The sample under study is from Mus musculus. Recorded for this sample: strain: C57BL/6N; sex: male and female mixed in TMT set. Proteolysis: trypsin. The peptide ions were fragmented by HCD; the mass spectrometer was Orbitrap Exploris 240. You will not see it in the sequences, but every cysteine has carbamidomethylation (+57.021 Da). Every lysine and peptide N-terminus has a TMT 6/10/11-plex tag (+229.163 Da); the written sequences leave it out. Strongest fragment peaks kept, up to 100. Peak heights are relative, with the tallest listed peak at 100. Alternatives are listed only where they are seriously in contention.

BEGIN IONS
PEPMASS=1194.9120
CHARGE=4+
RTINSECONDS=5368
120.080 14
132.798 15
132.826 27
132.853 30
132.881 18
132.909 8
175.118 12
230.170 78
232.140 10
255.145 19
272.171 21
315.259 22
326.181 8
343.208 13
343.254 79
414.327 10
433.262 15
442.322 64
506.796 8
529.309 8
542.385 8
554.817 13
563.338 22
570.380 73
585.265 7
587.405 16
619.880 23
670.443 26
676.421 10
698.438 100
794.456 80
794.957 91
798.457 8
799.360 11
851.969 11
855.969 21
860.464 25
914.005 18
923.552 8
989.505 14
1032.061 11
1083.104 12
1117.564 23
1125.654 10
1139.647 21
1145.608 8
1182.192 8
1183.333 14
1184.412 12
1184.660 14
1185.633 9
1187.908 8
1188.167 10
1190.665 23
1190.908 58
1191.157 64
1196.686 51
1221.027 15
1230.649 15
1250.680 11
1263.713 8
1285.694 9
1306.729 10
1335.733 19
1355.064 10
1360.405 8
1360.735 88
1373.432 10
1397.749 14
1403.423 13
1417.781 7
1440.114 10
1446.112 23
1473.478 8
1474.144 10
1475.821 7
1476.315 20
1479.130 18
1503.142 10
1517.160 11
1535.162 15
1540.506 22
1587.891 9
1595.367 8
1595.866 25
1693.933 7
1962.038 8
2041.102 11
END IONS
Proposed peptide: LVQQPQNASTFINRPALGILPPENFVDKLQESLMSVAPR
Posterior probability: 99%
Alternatives: nothing close
Modified residues: only the fixed ones
Molecular formula: C209[13C]8H353N55[15N]2O61S
Mass error: -0.3 ppm
Matched intensity: 51%
Backbone bonds with an ion: 19 of 38
Protein's organism: Mus musculus
Neutral mass: 4775.619 Da
Fragment assignments: 120.080 (Imm-F), 175.118 (y(1)), 230.170 (cleaved tag), 255.145 (y(2)-NH3), 272.171 (y(2)), 315.259 (a(1)), 326.181 (y(3)-NH3), 343.208 (y(3)), 343.254 (b(1)), 414.327 (a(2)), 442.322 (b(2)), 529.309 (y(5)), 542.385 (a(3)), 570.380 (b(3)), 585.265 (int(PPENF)), 670.443 (a(4)), 698.438 (b(4)), 794.456 (y(12)^2+), 794.957 (y(12)^2+ isotope), 851.969 (y(13)^2+), 860.464 (y(8)), 914.005 (b(14)^2+), 923.552 (b(6)), 989.505 (y(9)), 1032.061 (y(16)^2+), 1083.104 (b(18)^2+), 1117.564 (y(10)), 1139.647 (b(19)^2+), 1230.649 (y(11)), 1360.405 (y(35)^3+), 1475.821 (y(25)^2+), 1476.315 (y(25)^2+ isotope), 1595.367 (b(27)^2+), 1595.866 (b(27)^2+ isotope)